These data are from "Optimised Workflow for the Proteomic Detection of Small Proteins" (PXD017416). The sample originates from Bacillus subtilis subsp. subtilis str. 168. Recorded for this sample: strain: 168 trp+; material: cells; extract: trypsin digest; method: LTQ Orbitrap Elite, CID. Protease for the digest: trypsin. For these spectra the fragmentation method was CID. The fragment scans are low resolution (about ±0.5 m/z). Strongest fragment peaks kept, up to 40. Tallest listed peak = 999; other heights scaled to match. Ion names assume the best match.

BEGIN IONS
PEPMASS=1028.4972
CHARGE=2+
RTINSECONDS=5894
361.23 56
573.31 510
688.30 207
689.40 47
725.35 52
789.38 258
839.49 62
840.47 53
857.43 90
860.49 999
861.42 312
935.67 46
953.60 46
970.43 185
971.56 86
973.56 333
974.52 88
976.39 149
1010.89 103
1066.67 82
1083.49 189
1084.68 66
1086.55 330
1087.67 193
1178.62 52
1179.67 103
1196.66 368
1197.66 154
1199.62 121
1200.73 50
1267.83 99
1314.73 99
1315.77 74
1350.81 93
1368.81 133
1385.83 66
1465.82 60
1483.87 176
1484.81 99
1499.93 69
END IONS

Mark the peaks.
m/z 361.23: y3
m/z 573.31: y5
m/z 688.30: y6
m/z 689.40: y6 M+1
m/z 725.35: b7-NH3
m/z 789.38: y7
m/z 839.49: b8-H2O
m/z 857.43: b8
m/z 860.49: y8
m/z 861.42: y8 M+1
m/z 953.60: b9-NH3
m/z 970.43: b9
m/z 971.56: b9 M+1
m/z 973.56: y9
m/z 974.52: y9 M+1
m/z 1066.67: b10-NH3
m/z 1083.49: b10
m/z 1084.68: b10 M+1
m/z 1086.55: y10
m/z 1087.67: y10 M+1
m/z 1178.62: b11-H2O
m/z 1179.67: b11-NH3
m/z 1196.66: b11
m/z 1197.66: b11 M+1
m/z 1199.62: y11
m/z 1200.73: y11 M+1
m/z 1267.83: b12
m/z 1314.73: y12
m/z 1315.77: y12 M+1
m/z 1350.81: b13-H2O
m/z 1368.81: b13
m/z 1385.83: y13
m/z 1465.82: b14-H2O
m/z 1483.87: b14
m/z 1484.81: b14 M+1
m/z 1499.93: y14

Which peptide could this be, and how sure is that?
  LGEEQNADILIATDPDADR, probability 99%

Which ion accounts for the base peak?
Ion: y8. m/z: 860.49. Corresponds to the last 8 residues (ATDPDADR), charge 1+.

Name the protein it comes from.
Phosphoglucomutase (pgcA, P18159), residues 290 to 308.